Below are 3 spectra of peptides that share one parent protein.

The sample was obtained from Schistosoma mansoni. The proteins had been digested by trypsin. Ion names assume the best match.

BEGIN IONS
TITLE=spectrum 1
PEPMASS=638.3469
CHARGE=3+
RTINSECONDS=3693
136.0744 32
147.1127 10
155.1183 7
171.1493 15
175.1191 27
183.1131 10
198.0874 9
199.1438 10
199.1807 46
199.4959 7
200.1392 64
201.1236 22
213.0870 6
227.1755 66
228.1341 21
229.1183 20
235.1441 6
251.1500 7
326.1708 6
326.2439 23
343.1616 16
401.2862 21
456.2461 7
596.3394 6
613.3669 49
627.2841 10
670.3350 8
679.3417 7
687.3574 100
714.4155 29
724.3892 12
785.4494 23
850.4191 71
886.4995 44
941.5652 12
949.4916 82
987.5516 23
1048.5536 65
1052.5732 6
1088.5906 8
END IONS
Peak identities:
ion	m/z
a2	200.14
y5	613.37
y8	886.50
y6	714.42
y1	175.12
y9	987.55
y7	785.45
b2	228.13
y3	401.29
b3	343.16
y10	1088.59
b4	456.25
internal PDI	326.17
y5-NH3	596.34
Best candidate: NIDLLQQTTTATPDIIR - firm, 99%
Another precursor seems to contribute: LLVVYPWTQR/2 at m/z 637.87, with b2 227.18, b3 326.24, y5 687.36, y6 850.42, y7 949.49, y8 1048.55

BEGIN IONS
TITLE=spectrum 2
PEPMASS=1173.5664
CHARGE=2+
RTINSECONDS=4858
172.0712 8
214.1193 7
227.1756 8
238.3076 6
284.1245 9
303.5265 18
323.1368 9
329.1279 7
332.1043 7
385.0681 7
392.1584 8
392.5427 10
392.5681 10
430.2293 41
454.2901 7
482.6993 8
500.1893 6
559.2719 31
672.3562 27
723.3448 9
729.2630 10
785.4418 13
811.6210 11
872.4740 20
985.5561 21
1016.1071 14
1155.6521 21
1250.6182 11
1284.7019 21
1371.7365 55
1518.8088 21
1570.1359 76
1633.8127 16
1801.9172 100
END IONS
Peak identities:
ion	m/z
y17	1801.92
y13	1371.74
y4	430.23
y5	559.27
y6	672.36
y11	1155.65
y12	1284.70
y14	1518.81
y9	985.56
y8	872.47
y15	1633.81
y7	785.44
internal PAD	284.12
internal LL	227.18
internal NG	172.07
internal GNC(+57.02)	332.10
internal C(+57.02)PA	329.13
b2	214.12
Best candidate: VNGNC(+57.02)PADFSEGLLSILEGPEK - firm, 99%

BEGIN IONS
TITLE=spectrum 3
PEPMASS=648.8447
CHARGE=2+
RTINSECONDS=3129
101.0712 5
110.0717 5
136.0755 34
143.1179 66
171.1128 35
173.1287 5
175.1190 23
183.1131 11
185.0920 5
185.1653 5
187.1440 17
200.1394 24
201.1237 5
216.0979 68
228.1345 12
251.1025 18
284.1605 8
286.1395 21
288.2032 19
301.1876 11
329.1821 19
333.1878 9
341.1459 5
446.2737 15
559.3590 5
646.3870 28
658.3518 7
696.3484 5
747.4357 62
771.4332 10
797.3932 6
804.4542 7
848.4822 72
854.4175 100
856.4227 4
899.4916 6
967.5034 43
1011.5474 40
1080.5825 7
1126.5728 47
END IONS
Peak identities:
ion	m/z
y8	848.48
a2	143.12
y7	747.44
y10	1126.57
y9	1011.55
b2	171.11
immonium Y	136.08
y6	646.39
y1	175.12
b3	286.14
y4	446.27
internal SI-H2O	183.11
y3	333.19
internal SI	201.12
internal SI-CO	173.13
y5	559.36
Best candidate: GIDYTTSILGTR - firm, 99%

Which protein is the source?
Hepatopoietin-A (A0A3Q0KP79).